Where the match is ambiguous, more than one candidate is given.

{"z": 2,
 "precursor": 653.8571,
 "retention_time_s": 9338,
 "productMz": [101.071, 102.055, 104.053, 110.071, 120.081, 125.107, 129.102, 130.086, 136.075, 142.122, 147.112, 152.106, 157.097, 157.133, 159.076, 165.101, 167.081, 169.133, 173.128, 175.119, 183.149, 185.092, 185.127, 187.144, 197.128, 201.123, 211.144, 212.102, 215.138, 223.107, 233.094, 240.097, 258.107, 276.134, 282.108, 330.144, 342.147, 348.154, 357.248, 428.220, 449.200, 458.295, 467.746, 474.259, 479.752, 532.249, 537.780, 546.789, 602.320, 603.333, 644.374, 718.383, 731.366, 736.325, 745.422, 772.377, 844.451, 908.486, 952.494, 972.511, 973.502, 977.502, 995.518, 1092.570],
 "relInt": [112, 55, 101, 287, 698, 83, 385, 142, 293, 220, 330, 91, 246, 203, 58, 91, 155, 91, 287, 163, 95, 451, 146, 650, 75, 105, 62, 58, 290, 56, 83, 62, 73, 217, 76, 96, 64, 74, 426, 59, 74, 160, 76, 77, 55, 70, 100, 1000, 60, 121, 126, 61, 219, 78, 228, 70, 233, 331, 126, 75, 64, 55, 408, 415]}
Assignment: LTPSYTWTPLK
Posterior probability: 99%
Elemental formula: C63H95N13O17; Precursor error: +2.1 ppm; Protein match: Disks large-associated protein 5 (DLGAP5, Q15398); Residues: 337-347; Organism: Homo sapiens; Order not fixed by the main ion series: L1-T2, P9-L10
Matched peaks:
y1-H2O	129.102
y1-NH3	130.086
Imm-Y	136.075
y1	147.112
internal-PS-CO	157.097
internal-PS-H2O	167.081
internal-PL-CO	183.149
internal-PS	185.092
a2	187.144
b2-H2O	197.128
internal-PL	211.144
b2	215.138
internal-PSY-H2O	330.144
internal-PSY	348.154
y3	357.248
internal-TPSY	449.200
y4	458.295
y9-H2O(2+)	537.780
y9(2+)	546.789
y5	644.374
internal-PSYTWT	736.325
y6	745.422
y7	908.486
y8-H2O	977.502
y8	995.518
y9	1092.570

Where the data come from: Sampled organism(s): Homo sapiens. The sample: strain: K562; treatment: none (nuclear proteome); extract: nuclear extract, FASP digest; method: label-free, SAX fractionation; fraction: SAX pH 8. Note that fragmentation was by HCD.